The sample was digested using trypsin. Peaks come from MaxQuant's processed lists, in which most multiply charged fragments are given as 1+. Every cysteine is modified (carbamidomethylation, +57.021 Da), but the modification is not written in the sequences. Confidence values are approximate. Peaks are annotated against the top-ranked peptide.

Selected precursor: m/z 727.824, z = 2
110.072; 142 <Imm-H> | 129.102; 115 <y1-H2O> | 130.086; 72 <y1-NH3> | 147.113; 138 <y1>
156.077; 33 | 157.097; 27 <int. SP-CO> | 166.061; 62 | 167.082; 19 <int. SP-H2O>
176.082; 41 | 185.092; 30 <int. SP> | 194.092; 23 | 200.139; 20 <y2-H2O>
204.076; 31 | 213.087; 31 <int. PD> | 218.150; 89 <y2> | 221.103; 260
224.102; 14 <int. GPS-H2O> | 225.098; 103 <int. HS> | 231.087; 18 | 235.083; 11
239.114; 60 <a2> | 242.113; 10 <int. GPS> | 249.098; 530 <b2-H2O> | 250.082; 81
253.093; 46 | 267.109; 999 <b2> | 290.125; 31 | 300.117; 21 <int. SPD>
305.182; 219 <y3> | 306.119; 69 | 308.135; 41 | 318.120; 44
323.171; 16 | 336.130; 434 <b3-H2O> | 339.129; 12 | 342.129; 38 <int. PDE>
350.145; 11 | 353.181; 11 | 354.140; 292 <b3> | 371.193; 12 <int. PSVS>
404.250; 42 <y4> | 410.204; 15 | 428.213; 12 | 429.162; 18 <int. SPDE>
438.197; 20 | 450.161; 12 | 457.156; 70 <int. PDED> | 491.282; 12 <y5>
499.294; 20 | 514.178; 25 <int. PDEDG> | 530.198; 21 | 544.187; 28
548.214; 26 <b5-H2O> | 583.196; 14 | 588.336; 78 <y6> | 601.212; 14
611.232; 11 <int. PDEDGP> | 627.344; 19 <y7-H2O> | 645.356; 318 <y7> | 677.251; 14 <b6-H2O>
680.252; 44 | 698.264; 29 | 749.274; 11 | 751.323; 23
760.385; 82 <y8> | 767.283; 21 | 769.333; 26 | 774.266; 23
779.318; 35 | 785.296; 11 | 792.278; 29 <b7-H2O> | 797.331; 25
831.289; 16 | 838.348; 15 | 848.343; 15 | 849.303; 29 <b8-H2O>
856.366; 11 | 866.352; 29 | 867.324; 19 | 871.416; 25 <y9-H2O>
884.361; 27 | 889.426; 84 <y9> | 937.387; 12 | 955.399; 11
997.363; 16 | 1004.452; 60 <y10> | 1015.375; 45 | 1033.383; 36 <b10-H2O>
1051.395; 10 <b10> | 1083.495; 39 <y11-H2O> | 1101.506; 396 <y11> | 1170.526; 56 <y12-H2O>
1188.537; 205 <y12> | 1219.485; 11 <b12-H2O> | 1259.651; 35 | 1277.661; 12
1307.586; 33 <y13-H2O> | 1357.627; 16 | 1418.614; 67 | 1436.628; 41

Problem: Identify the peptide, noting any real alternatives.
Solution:
  EHSPDEDGPSVSAK	99%

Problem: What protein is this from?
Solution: Nucleolar protein 58 (SFRICE_027151, A0A2H1X0C1, Spodoptera frugiperda), residues 445 to 458 (other genes whose proteins hold it: 1).

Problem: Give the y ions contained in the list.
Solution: y1, y2, y3, y4, y5, y6, y7, y8, y9, y10, y11 and y12.

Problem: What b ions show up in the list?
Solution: b2, b3 and b10.